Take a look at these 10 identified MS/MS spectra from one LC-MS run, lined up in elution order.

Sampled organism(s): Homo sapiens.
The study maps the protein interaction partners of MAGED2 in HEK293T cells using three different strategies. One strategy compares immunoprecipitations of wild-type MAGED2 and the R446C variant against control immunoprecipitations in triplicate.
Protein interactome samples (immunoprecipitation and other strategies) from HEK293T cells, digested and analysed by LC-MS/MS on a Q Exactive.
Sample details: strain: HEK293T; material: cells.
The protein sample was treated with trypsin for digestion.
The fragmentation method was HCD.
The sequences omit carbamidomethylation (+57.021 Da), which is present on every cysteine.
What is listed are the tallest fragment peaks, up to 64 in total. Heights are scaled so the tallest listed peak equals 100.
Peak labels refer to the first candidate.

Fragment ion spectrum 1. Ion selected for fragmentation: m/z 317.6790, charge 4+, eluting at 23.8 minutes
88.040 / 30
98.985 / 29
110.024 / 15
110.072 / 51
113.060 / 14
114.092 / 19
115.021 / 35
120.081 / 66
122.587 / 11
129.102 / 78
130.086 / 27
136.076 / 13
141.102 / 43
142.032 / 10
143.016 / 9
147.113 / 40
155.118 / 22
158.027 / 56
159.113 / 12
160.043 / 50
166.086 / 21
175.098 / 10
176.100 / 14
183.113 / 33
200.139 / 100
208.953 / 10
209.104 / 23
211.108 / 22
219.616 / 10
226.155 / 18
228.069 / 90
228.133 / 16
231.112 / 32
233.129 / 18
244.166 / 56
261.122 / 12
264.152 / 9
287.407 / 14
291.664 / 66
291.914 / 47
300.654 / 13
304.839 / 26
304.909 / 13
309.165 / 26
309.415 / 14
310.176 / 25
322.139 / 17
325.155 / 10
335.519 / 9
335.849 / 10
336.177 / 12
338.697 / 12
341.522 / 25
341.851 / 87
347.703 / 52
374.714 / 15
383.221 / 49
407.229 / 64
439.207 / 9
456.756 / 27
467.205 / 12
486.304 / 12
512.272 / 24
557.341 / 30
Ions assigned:
y1: 147.113
y2: 244.166
y2 2+: 122.587
y4: 486.304
y5: 557.341
y6 2+: 347.703
y7 2+: 383.221
y8 2+: 456.756
y8 3+: 304.839
b2: 228.133
y1-H2O: 129.102
y1-NH3: 130.086
y2-H2O: 226.155
y9-NH3 2+: 512.272
b2-NH3: 211.108
a2: 200.139
immonium H: 110.072
immonium F: 120.081
Best match: NIQFAHANKPK (very high, 99%)
PTMs: none; Chemical formula: C57H90N18O15; Precursor error: +2.8 ppm; Organism: Homo sapiens; Observed mass: 1266.687 Da; Stretches of unproven order: N1-I2, N8-K9

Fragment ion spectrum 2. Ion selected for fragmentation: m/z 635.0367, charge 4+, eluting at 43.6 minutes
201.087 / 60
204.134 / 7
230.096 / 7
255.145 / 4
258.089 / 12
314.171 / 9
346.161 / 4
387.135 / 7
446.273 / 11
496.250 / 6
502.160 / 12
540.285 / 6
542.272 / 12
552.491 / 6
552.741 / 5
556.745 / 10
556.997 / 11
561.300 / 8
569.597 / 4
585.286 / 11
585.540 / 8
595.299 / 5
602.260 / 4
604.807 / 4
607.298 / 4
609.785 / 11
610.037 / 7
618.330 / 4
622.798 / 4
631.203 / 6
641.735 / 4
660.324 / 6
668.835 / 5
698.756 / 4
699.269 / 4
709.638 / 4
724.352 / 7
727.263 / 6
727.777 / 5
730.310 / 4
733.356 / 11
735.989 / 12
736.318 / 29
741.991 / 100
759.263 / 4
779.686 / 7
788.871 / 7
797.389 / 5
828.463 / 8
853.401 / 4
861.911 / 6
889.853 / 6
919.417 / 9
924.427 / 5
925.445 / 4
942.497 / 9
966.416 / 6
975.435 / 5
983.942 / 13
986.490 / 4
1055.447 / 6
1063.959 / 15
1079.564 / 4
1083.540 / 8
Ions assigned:
y2: 204.134
y4: 446.273
y5: 561.300
y8: 828.463
y9: 942.497
y10: 1079.564
y10 2+: 540.285
y11 2+: 604.807
y12 2+: 668.835
y13 2+: 733.356
y14 2+: 797.389
y15 2+: 861.911
y16 2+: 919.417
y17 2+: 983.942
y18 2+: 1063.959
y18 3+: 709.638
y19 3+: 741.991
y19 4+: 556.745
y20 3+: 779.686
b2: 201.087
b3: 314.171
y12-NH3 2+: 660.324
y13-H2O 2+: 724.352
y14-NH3 2+: 788.871
y15-NH3 2+: 853.401
y17-NH3 2+: 975.435
y18-NH3 2+: 1055.447
PC-CO internal: 230.096
PC internal: 258.089
PCE internal: 387.135
PCED internal: 502.160
PCEDE internal: 631.203
PCEDEQ internal: 759.263
y19 4+ M+1: 556.997
Best match: AEIPCEDEQEQEHNGPLDNKGK (very high, 99%)
PTMs: only the fixed ones; Chemical formula: C103H161N31O42S; Precursor error: +1.6 ppm; Organism: Homo sapiens; Observed mass: 2536.118 Da; Stretches of unproven order: A1-E2, G15-L17, N19-K20, G21-K22

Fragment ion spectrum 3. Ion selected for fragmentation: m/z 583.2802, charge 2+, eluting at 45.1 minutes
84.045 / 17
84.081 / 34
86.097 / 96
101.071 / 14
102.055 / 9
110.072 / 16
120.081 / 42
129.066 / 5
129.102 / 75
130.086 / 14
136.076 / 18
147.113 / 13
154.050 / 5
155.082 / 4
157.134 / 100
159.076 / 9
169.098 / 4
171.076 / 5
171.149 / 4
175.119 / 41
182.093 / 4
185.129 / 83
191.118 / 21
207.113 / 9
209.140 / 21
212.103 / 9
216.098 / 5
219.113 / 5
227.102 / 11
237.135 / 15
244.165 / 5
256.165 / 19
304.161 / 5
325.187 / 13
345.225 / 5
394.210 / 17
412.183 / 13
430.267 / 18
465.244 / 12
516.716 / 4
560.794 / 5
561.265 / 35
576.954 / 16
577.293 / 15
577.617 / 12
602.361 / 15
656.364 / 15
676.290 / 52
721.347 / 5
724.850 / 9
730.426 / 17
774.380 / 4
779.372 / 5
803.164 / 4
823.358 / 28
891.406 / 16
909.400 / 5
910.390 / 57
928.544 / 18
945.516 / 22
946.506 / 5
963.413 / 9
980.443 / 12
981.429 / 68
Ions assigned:
y1: 175.119
y2: 304.161
y4: 561.265
y5: 676.290
y6: 823.358
y6 2+: 412.183
y7: 910.390
y8: 981.429
b2: 185.129
b3: 256.165
y8-H2O: 963.413
b4-H2O: 325.187
a2: 157.134
AS internal: 159.076
immonium E-H2O: 84.045
immonium L/I: 86.097
immonium Q: 101.071
immonium E: 102.055
immonium F: 120.081
Best match: ALASFN[+0.9840]QEER (high, 95%)
PTMs: deamidation on N6; Chemical formula: C49H76N14O19; Precursor error: +4.1 ppm; Observed mass: 1164.546 Da; Stretches of unproven order: A1-L2, Q7-E8

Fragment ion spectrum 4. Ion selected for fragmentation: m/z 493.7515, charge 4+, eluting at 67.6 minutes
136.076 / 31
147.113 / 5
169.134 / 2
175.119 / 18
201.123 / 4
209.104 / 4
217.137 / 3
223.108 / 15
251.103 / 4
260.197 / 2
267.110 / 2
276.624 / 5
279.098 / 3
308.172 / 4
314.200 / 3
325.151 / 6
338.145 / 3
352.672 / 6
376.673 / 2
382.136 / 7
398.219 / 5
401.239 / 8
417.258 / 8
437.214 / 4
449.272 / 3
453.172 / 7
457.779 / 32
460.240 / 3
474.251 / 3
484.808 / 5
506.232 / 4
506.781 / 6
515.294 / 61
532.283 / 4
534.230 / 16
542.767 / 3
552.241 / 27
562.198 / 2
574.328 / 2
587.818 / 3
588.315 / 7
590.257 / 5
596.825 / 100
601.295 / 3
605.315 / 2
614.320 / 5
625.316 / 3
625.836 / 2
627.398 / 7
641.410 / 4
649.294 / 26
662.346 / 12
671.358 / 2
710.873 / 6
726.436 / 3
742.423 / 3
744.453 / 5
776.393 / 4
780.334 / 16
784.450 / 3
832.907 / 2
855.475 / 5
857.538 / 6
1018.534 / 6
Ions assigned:
y1: 175.119
y3: 417.258
y4: 532.283
y6 2+: 401.239
y7 2+: 457.779
y8 2+: 515.294
y9 2+: 596.825
y9 3+: 398.219
y10 2+: 662.346
y11 2+: 710.873
y11 3+: 474.251
y13 2+: 832.907
y14 3+: 601.295
b3: 308.172
b4: 437.214
b5: 552.241
b5 2+: 276.624
b6: 649.294
b6 2+: 325.151
b7: 780.334
y5-NH3: 671.358
y6-NH3: 784.450
y8-NH3 2+: 506.781
y9-H2O 2+: 587.818
y9-NH3 2+: 588.315
b5-H2O: 534.230
AH internal: 209.104
YD-CO internal: 251.103
HE internal: 267.110
YD internal: 279.098
AHE internal: 338.145
HED internal: 382.136
AHED internal: 453.172
immonium Y: 136.076
Best match: VAHEDPMYDIIRDNKR (very high, 99%)
PTMs: none; Chemical formula: C84H134N26O27S; Precursor error: +6.9 ppm; Organism: Homo sapiens; Observed mass: 1970.977 Da; Stretches of unproven order: V1-A2, I11-R12, N14-K15

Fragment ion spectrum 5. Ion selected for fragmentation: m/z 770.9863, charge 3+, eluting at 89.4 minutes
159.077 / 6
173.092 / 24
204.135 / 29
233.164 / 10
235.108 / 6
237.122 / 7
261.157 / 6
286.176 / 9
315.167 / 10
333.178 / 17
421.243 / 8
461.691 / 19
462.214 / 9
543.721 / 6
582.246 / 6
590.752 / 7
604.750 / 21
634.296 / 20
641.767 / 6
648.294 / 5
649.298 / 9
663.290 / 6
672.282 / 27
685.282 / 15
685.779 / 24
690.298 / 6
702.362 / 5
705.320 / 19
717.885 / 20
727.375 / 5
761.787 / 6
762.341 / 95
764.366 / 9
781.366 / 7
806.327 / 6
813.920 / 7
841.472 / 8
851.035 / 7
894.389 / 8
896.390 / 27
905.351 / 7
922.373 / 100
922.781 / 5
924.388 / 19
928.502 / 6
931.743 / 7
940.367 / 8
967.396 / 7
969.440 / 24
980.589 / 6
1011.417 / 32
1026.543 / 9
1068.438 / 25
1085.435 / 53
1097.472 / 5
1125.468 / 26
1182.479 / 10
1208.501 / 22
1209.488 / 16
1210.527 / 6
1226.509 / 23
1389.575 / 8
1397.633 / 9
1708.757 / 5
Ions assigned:
y2: 204.135
y3: 333.178
y4: 462.214
y5: 648.294
y6: 705.320
y7: 762.341
y8: 922.373
y8 2+: 461.691
y9: 1085.435
b2: 159.077
b6: 634.296
b7: 781.366
b8: 896.390
b9: 1011.417
b10: 1068.438
b11: 1125.468
b12: 1226.509
b13: 1389.575
y3-H2O: 315.167
y8-NH3: 905.351
y12-H2O 2+: 641.767
b12-H2O: 1208.501
b12-NH3: 1209.488
b12-H2O 2+: 604.750
a11: 1097.472
Best match: TGGRFDFDDGGTYCGGWEEGK (very high, 99%)
PTMs: only the fixed ones; Chemical formula: C99H135N27O36S; Precursor error: +3.8 ppm; Organism: Homo sapiens; Observed mass: 2309.937 Da; Stretches of unproven order: T1-G2, G3-D6, G20-K21

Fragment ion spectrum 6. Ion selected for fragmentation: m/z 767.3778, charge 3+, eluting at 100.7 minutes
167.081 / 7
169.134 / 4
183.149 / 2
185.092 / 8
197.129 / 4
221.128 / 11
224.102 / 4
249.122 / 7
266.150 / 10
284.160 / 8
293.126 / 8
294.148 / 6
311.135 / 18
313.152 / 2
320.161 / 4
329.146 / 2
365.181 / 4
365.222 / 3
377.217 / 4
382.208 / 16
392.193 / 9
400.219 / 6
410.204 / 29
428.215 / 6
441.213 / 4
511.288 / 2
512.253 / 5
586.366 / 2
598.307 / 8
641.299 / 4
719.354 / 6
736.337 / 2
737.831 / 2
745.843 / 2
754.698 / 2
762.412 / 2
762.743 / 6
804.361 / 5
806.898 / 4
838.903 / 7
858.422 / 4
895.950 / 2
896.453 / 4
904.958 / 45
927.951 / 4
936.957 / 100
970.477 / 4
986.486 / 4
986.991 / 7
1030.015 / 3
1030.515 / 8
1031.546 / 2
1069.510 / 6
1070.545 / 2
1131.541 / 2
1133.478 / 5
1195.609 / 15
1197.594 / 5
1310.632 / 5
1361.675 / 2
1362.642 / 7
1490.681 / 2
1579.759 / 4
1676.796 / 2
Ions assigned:
y2: 294.148
y3: 441.213
y4: 512.253
y5: 641.299
y6: 804.361
y9: 1133.478
y11: 1362.642
y12: 1490.681
y12 2+: 745.843
y14: 1676.796
y14 2+: 838.903
y16 2+: 936.957
y17 2+: 986.486
y18 2+: 1030.015
y19 3+: 719.354
b4: 329.146
b5: 428.215
y3-CH4SO: 377.217
y14-CH4SO 2+: 806.898
y16-CH4SO 2+: 904.958
y16-H2O 2+: 927.951
y19-H2O 2+: 1069.510
b3-H2O: 224.102
b4-H2O: 311.135
b5-H2O: 410.204
a5: 400.219
PS-H2O internal: 167.081
VP-CO internal: 169.134
PS internal: 185.092
VP internal: 197.129
PSV-H2O internal: 266.150
PSV internal: 284.160
PVSVQ internal: 511.288
y17 2+ M+1: 986.991
y18 2+ M+1: 1030.515
Best match: SGPSVPVSVQTKDDVYEAFM[+15.9949]K (very high, 99%)
PTMs: oxidation on M20; Chemical formula: C101H158N24O35S; Precursor error: +3.2 ppm; Organism: Homo sapiens; Observed mass: 2299.112 Da; Stretches of unproven order: S1-G2, P6-V7, S8-V9, T11-K12, D13-V15, M20-K21

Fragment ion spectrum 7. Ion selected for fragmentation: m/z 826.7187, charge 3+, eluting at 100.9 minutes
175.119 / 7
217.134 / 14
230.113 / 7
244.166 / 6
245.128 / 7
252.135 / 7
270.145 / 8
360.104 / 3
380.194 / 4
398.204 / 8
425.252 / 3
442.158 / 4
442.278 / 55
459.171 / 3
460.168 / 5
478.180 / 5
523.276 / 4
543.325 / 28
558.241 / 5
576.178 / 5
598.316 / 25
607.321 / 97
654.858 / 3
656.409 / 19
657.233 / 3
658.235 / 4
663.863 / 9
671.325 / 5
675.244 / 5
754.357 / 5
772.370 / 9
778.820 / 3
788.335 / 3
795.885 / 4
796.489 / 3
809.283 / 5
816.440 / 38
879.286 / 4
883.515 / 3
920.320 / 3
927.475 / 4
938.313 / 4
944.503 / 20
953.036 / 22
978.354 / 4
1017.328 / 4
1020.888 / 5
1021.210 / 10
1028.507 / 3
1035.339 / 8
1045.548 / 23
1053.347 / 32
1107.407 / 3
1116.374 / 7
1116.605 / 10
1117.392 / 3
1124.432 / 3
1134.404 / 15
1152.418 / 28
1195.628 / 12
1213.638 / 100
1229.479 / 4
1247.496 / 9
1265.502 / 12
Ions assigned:
y1: 175.119
y4: 442.278
y5: 543.325
y6: 656.409
y7: 816.440
y8: 944.503
y9: 1045.548
y9 2+: 523.276
y11: 1213.638
y11 2+: 607.321
y12 2+: 663.863
b5: 478.180
b8: 809.283
b9: 938.313
b10: 1053.347
b11: 1152.418
b12: 1265.502
y4-NH3: 425.252
y8-NH3: 927.475
y11-H2O: 1195.628
y11-H2O 2+: 598.316
y12-H2O 2+: 654.858
b5-H2O: 460.168
b9-H2O: 920.320
b10-H2O: 1035.339
b11-H2O: 1134.404
b12-H2O: 1247.496
TQ internal: 230.113
PAT-H2O internal: 252.135
PAT internal: 270.145
DED internal: 360.104
PATQ internal: 398.204
DEDV internal: 459.171
Best match: SSSSESEDEDVIPATQCLTPGIR (very high, 99%)
PTMs: only the fixed ones; Chemical formula: C100H164N28O43S; Precursor error: +4.6 ppm; Organism: Homo sapiens; Observed mass: 2477.134 Da; Stretches of unproven order: S1-E5, S6-D8, P13-A14, P20-I22

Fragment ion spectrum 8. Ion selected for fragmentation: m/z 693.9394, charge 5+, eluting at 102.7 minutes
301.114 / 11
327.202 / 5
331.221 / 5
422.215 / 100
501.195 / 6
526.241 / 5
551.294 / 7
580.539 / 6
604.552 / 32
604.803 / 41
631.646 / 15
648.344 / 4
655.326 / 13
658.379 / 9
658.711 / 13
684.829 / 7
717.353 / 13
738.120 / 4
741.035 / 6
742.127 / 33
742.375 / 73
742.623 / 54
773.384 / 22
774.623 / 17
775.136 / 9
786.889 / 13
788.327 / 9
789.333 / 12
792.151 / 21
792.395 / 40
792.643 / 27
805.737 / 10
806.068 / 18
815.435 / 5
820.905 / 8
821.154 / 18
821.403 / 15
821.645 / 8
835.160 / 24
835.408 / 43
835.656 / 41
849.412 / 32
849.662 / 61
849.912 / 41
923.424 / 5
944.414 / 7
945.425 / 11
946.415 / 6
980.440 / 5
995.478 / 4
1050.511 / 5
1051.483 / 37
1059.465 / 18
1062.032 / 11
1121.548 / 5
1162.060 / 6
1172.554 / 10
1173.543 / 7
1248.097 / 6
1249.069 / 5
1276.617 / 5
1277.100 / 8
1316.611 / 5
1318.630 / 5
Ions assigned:
y2: 331.221
y6 2+: 422.215
y17 3+: 631.646
y18 3+: 655.326
y19 3+: 717.353
y20 3+: 741.035
y21 3+: 773.384
y22 3+: 805.737
b4: 301.114
b6: 501.195
b11: 1051.483
b11 2+: 526.241
b14: 1316.611
PRPAE internal: 551.294
PRPAEP internal: 648.344
y22 3+ M+1: 806.068
Best match: AGGDAEPRPAEPPAWAGGARPGPGVWDPNWDRR (high, 90%)
PTMs: none; Chemical formula: C153H221N49O45; Precursor error: +2.7 ppm; Organism: Homo sapiens; Observed mass: 3464.661 Da; Stretches of unproven order: A1-D4, A5-E6, P7-E11, G17-D27, P28-D31

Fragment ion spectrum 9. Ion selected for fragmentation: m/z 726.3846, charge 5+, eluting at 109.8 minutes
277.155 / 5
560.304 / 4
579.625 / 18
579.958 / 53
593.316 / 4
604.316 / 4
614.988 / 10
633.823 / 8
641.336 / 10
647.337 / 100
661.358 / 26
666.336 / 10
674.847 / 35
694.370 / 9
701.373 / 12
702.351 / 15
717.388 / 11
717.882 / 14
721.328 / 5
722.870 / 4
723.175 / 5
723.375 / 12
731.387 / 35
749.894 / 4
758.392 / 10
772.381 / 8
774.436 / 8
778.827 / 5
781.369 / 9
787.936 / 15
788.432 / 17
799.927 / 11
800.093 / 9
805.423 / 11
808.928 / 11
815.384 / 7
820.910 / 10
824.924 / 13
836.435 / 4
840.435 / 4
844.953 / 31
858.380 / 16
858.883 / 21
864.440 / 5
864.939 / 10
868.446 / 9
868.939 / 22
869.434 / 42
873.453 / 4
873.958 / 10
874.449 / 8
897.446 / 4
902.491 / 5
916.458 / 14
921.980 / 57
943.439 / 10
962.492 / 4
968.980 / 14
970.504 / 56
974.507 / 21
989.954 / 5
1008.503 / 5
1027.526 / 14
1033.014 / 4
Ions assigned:
y5: 560.304
y6: 661.358
y7: 774.436
y8: 902.491
y12 2+: 694.370
y14 2+: 808.928
y15 2+: 873.453
y16 2+: 921.980
y16 3+: 614.988
y17 2+: 970.504
y17 3+: 647.337
y18 2+: 1027.526
b11 2+: 593.316
b12 2+: 674.847
b13 2+: 731.387
b14 2+: 787.936
b15 2+: 844.953
y13-NH3 2+: 749.894
y14-H2O 2+: 799.927
y15-H2O 2+: 864.440
y15-NH3 2+: 864.939
b12-NH3 2+: 666.336
b13-NH3 2+: 722.870
b15-NH3 2+: 836.435
LY internal: 277.155
b14 2+ M+1: 788.432
Best match: NNKESSGNKLLYILNPPETQVEKEQITGQIDK (high, 90%)
PTMs: none; Chemical formula: C157H259N43O55; Precursor error: +2.1 ppm; Organism: Homo sapiens; Observed mass: 3626.887 Da; Stretches of unproven order: N1-L11, T19-Q20, V21-E24, G28-K32

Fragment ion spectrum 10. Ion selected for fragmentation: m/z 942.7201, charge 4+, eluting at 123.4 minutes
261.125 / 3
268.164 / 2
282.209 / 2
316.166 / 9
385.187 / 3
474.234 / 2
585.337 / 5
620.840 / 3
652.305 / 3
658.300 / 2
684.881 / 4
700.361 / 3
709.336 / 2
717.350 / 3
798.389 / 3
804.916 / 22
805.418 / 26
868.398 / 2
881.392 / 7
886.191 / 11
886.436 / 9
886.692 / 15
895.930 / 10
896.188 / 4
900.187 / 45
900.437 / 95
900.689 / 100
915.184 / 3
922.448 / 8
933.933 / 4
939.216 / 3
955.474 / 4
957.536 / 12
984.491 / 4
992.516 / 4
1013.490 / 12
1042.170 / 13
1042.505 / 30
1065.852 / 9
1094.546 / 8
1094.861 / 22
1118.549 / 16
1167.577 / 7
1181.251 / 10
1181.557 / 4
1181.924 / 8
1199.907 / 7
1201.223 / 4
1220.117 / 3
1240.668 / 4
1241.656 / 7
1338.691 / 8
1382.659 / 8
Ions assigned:
y8: 957.536
y10: 1240.668
y10 2+: 620.840
y11 2+: 684.881
y23 2+: 1382.659
y27 3+: 1042.170
y28 3+: 1065.852
y29 3+: 1094.861
y30 3+: 1118.549
y32 3+: 1199.907
y32 4+: 900.187
b3: 268.164
b12: 1167.577
y14-H2O 2+: 805.418
PFA internal: 316.166
PFASA internal: 474.234
y32 4+ M+1: 900.437
y32 4+ M+2: 900.689
y27 3+ M+1: 1042.505
Best match: GIPFASASSSVYYGSYSRPYGSDKPWPSLLDKER (high, 90%)
PTMs: none; Chemical formula: C172H251N43O53; Precursor error: +6.5 ppm; Organism: Homo sapiens; Observed mass: 3766.851 Da; Stretches of unproven order: G1-I2, S8-V11, Y13-D23, P25-W26, P27-R34